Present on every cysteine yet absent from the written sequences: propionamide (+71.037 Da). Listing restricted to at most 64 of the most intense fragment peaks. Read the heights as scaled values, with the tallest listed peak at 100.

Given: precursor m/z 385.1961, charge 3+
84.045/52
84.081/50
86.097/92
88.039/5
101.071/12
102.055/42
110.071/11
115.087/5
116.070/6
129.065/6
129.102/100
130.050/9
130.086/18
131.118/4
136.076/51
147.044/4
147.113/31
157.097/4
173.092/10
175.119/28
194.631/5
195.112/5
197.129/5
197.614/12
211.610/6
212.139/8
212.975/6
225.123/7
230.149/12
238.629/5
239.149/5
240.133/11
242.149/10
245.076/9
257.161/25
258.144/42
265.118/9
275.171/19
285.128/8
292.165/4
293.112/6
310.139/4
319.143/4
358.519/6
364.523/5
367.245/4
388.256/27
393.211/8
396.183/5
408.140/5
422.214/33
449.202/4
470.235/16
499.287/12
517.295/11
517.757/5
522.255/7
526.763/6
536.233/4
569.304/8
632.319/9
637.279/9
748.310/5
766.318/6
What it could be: {"TKYEDEIQK": "very high"}
Mods: none
Explained intensity: 75%
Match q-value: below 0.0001
Order not fixed by the main ion series: none
Annotated peaks:
84.045/52 <imm(E-H2O)>
84.081/50 <imm(K-NH3)>
86.097/92 <imm(L/I)>
88.039/5 <imm(D)>
101.071/12 <imm(Q)>
102.055/42 <imm(E)>
110.071/11 <?>
115.087/5 <?>
116.070/6 <?>
129.065/6 <?>
129.102/100 <y1-H2O>
130.050/9 <?>
130.086/18 <y1-NH3>
131.118/4 <?>
136.076/51 <imm(Y)>
147.044/4 <?>
147.113/31 <y1>
157.097/4 <?>
173.092/10 <?>
175.119/28 <?>
194.631/5 <y3++>
195.112/5 <?>
197.129/5 <?>
197.614/12 <?>
211.610/6 <?>
212.139/8 <b2-H2O>
212.975/6 <?>
225.123/7 <?>
230.149/12 <b2>
238.629/5 <?>
239.149/5 <?>
240.133/11 <?>
242.149/10 <int. IQ>
245.076/9 <int. ED>
257.161/25 <y2-H2O>
258.144/42 <y2-NH3>
265.118/9 <int. YE-CO>
275.171/19 <y2>
285.128/8 <?>
292.165/4 <int. KY>
293.112/6 <int. YE>
310.139/4 <b5-H2O++>
319.143/4 <b5++>
358.519/6 <?>
364.523/5 <?>
367.245/4 <?>
388.256/27 <y3>
393.211/8 <b3>
396.183/5 <?>
408.140/5 <int. YED>
422.214/33 <?>
449.202/4 <?>
470.235/16 <?>
499.287/12 <y4-H2O>
517.295/11 <y4>
517.757/5 <y8-H2O++>
522.255/7 <b4>
526.763/6 <y8++>
536.233/4 <int. KYED>
569.304/8 <?>
632.319/9 <y5>
637.279/9 <b5>
748.310/5 <b6-H2O>
766.318/6 <b6>

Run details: Organism(s): Bos taurus. The peptides result from digestion with trypsin. The measurements were made on Q Exactive HF.